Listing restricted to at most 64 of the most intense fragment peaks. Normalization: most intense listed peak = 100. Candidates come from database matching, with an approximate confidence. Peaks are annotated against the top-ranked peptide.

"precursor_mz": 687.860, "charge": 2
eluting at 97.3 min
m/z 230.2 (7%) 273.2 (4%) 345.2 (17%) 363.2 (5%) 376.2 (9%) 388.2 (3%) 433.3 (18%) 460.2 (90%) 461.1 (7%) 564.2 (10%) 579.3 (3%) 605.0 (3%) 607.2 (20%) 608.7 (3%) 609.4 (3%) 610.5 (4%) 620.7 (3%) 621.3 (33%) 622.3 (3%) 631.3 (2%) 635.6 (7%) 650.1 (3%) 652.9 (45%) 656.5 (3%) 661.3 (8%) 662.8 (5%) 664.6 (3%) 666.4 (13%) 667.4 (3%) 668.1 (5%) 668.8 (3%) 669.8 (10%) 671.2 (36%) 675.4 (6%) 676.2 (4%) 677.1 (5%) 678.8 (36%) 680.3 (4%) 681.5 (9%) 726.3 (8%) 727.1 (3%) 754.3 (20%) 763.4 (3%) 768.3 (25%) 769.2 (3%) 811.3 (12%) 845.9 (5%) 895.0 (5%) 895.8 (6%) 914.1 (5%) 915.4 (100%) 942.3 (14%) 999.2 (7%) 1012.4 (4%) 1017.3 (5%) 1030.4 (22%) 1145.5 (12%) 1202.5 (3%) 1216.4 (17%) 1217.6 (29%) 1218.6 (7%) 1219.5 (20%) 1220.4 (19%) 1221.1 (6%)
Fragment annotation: 376.2: y1 +K(+229.16), 433.3: y2 +G, 564.2: y3 +M, 621.3: y4 +G, 768.3: y5 +F, 915.4: y6 +F, 1030.4: y7 +D, 345.2: b1 +(+229.16)-D, 460.2: b2 +D, 607.2: b3 +F, 754.3: b4 +F, 811.3: b5 +G, 942.3: b6 +M, 1012.4: y7-H2O, 579.3: a3, 726.3: a4, 678.8: precursor-H2O²⁺, 461.1: b2 M+1, 622.3: y4 M+1, 769.2: y5 M+1
Interpretation: (+229.16)-DDFFGMGK(+229.16)
Confidence: almost certain
PTMs: a TMT 6/10/11-plex tag on the N-terminus and a TMT 6/10/11-plex tag on K8
Formula: C57[13C]8H97N11[15N]2O17S
Backbone bonds with an ion: 7 of 7
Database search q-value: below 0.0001
Precursor neutral mass: 1373.705 Da
Residues the ladder does not order: none

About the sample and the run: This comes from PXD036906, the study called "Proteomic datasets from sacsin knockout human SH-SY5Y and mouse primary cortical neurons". Sample from Mus musculus. Proteins were digested with trypsin. The experiment used CID for fragmentation. Low-resolution MS/MS; allow 0.5 m/z on fragment masses.